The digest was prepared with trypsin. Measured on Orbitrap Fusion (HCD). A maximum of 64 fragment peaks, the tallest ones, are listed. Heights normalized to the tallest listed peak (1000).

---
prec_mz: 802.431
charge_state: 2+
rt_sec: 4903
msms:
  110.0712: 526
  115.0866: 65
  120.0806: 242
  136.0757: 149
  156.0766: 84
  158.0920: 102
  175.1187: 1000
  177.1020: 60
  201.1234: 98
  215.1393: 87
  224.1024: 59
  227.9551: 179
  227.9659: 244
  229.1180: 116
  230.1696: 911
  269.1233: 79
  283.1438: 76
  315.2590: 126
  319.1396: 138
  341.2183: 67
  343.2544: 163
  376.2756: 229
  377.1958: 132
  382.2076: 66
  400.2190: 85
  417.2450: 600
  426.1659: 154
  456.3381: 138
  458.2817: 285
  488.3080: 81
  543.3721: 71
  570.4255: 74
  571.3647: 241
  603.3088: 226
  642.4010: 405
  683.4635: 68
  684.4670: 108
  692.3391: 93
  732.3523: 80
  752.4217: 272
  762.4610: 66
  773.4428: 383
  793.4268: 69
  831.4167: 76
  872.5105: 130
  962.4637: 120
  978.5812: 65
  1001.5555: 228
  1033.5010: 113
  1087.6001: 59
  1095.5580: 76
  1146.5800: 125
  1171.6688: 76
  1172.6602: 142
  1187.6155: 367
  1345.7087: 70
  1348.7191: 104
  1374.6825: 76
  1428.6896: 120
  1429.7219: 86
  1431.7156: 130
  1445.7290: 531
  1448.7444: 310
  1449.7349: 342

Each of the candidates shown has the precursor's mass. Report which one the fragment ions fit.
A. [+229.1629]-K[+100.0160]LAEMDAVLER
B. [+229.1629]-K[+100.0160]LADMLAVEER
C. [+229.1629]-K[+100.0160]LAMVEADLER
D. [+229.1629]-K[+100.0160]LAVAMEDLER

(C)
Matched b and y ions stand at 10 for A, 11 for B, 15 for C and 10 for D.

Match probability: 0.90
Annotation:
ion	m/z
y1	175.1187
y3	417.2450
y5	603.3088
y6	732.3523
y7	831.4167
y8	962.4637
y9	1033.5010
y10	1146.5800
b1	458.2817
b2	571.3647
b3	642.4010
b4	773.4428
b5	872.5105
b6	1001.5555
b8	1187.6155
y1-NH3	158.0920
y3-NH3	400.2190
a2	543.3721
p-H2O++	793.4268
internal VE-CO	201.1234
internal VE	229.1180
cleaved tag	230.1696